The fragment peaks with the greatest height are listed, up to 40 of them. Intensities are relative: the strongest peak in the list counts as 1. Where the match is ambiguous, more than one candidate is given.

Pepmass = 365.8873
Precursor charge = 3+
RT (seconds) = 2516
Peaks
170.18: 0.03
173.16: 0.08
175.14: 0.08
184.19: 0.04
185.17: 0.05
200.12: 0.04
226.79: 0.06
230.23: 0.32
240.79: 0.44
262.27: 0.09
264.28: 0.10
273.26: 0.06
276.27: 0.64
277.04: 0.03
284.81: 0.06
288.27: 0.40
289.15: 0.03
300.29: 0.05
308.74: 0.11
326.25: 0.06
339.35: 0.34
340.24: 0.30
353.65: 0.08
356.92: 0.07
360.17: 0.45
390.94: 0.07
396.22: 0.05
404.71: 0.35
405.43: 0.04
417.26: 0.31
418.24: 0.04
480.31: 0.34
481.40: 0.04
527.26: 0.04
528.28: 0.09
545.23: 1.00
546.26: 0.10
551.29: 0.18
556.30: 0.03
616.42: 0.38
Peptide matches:
1) (tmt)-HIAQELR - 99%
PTMs: a TMT 6/10/11-plex tag on the N-terminus | Molecular formula: C45[13C]4H83N14[15N]O13 | Calculated mass: 1094.6399 Da | Share of listed intensity explained: 78% | From protein: RNA helicase (PAPYR_216, A0ABQ8UV61) | Taxon: Paratrimastix pyriformis | Observed mass: 1094.640 Da | Residues the ladder does not order: none
Matched peaks:
175.14 → y1
184.19 → b1++
240.79 → b2++
264.28 → y4-H2O++
273.26 → y4++
276.27 → b3++
288.27 → y2
308.74 → y5++
339.35 → a1
360.17 → precursor-H2O+++
404.71 → b5++
417.26 → y3
418.24 → y3 isotope
480.31 → b2
481.40 → b2 isotope
528.28 → y4-NH3
545.23 → y4
546.26 → y4 isotope
551.29 → b3
616.42 → y5

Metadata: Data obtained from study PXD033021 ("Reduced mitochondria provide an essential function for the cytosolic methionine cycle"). The sample was prepared from Paratrimastix pyriformis. Recorded for this sample: material: cells; tmt channels: differential centrifugation subcellular fractions (LOPIT). Digestion of the proteins employed trypsin. The measurements used Orbitrap Fusion as the mass spectrometer and CID for fragmentation. Low-resolution MS/MS; allow 0.5 m/z on fragment masses.